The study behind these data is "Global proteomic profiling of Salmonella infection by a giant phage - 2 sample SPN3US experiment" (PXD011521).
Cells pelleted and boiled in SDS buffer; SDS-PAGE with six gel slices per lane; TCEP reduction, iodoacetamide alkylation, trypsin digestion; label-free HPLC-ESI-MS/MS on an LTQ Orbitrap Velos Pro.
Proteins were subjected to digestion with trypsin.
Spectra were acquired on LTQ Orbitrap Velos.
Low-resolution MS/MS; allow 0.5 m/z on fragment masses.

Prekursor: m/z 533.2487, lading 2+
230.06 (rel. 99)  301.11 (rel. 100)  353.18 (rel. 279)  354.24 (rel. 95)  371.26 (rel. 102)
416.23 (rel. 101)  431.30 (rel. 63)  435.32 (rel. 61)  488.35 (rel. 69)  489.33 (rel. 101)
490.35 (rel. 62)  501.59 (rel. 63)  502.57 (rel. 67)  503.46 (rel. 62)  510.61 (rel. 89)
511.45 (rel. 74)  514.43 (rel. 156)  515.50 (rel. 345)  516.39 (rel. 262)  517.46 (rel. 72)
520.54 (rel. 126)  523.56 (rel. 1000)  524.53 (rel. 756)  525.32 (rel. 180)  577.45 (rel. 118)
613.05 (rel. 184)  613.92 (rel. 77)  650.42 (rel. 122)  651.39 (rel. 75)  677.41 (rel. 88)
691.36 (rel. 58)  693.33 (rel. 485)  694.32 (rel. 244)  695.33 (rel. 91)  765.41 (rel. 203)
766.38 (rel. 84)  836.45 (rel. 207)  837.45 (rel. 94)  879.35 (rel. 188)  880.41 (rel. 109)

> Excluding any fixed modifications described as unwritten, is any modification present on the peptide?
No, nothing to report.

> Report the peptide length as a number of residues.
Number of residues: 9.

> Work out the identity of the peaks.
435.32 (y3); 650.42 (y5); 765.41 (y6); 836.45 (y7); 230.06 (b2); 301.11 (b3); 416.23 (b4); 766.38 (y6+i); 837.45 (y7+i)

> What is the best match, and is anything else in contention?
NDADSQFIR
Estimated confidence: 99%

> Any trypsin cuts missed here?
None present.

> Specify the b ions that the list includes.
b2, b3 and b4.

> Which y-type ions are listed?
y3, y5, y6 and y7.

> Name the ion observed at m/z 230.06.
Peak m/z 230.06 -> b2: the first 2 residues (ND), charge 1+.